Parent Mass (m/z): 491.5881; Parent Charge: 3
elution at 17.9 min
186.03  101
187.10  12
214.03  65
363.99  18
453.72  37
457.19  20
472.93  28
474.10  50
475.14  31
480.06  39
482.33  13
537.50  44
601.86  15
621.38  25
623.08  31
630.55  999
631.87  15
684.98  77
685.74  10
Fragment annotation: 537.50 (y10²⁺), 630.55 (y12²⁺), 453.72 (y13³⁺), 214.03 (b2), 621.38 (y12-H2O²⁺), 186.03 (a2)
Peptide: NVGEATGNNELRAK - 0.60
Measured neutral mass: 1471.742 Da

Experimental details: The peptides result from digestion with trypsin. Instrument | LTQ Orbitrap Elite. Fragments were measured at unit resolution, so match them within 0.5 m/z.